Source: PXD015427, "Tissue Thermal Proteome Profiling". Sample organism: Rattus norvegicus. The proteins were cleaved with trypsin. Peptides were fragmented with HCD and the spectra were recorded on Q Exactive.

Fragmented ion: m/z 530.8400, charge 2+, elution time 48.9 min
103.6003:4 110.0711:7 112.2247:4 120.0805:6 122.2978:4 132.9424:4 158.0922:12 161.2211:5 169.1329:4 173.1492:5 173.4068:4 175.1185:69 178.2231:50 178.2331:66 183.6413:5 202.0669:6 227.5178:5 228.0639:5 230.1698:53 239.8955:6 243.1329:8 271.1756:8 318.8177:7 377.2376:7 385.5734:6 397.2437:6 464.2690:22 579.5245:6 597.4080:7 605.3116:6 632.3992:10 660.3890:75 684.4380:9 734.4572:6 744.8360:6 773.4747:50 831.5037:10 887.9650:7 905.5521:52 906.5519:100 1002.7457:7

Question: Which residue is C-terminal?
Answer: Arginine (R).

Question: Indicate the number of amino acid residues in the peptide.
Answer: 7 amino acid residues.

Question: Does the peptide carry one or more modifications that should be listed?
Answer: Yes, as follows: a TMT 6/10/11-plex tag on the N-terminus.

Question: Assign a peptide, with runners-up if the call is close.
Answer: (tmt)-FSPVLIR
Assignment confidence: 95%

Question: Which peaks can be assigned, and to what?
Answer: Imm-F at 120.0805, y1-NH3 at 158.0922, y1 at 175.1185, cleaved tag at 230.1698, y2-NH3 at 271.1756, b1 at 377.2376, int(SPVL) at 397.2437, b2 at 464.2690, y5 at 597.4080, a4 at 632.3992, b4 at 660.3890, y6 at 684.4380, b5 at 773.4747

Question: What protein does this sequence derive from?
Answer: Vacuolar protein sorting-associated protein 18 homolog (Vps18, F7F0E9), residues 598 to 604.

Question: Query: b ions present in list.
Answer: b1, b2, b4 and b5.

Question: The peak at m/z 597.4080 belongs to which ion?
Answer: At m/z 597.4080 the ion is y5, which denotes the last 5 residues (PVLIR), charge 1+.

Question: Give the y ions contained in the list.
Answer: y1, y5 and y6.